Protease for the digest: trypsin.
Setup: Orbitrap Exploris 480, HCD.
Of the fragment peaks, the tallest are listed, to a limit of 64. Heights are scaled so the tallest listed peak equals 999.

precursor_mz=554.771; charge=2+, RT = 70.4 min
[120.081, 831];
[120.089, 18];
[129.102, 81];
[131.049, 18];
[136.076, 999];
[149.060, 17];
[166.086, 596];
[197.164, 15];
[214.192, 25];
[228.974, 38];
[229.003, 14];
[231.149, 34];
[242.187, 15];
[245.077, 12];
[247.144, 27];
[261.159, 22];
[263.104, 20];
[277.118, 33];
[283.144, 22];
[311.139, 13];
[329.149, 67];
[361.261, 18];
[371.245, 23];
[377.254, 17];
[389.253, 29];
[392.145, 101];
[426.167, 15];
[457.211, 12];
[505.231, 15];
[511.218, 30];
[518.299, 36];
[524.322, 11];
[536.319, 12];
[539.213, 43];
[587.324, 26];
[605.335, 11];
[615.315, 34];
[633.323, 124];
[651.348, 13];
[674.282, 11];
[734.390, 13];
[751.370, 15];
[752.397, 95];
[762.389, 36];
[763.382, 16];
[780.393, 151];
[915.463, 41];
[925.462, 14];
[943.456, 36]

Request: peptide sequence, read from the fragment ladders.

With m/z 554.771 and charge 2+, the precursor has a neutral mass of 1107.527 Da.

The b ions, taken from the N-terminus, build up from a proton (1.007):
b2 242.187: +241.180 = a gap that fits K + L/I (order open)
b3 389.253: +147.066 = F
b4 518.299: +129.046 = E
b5 633.323: +115.024 = D
b6 780.393: +147.070 = F
b7 943.456: +163.063 = Y
Gap from the last b ion to MH+ - H2O: 147.07 = F

What the steps support is <241.180>FEDFYF; they leave the rest open.

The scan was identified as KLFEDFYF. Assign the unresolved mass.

The gap of 241.180 is KL, calculated 241.179.
The whole peptide comes to 1107.528 Da, against 1107.527 measured.

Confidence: firm, 99%
Peak annotations: F immonium = 120.081, Y immonium = 136.076, y1 = 166.086, a2 = 214.192, b2 = 242.187, internal ED = 245.077, internal LF = 261.159, internal DF = 263.104, internal FE = 277.118, y2-H2O = 311.139, y2 = 329.149, a3 = 361.261, b3-H2O = 371.245, b3 = 389.253, internal FED = 392.145, internal DFY = 426.167, internal LFED = 505.231, b4 = 518.299, internal FEDF = 539.213, b5-H2O = 615.315, b5 = 633.323, a6 = 752.397, b6-H2O = 762.389, b6 = 780.393, a7 = 915.463, b7 = 943.456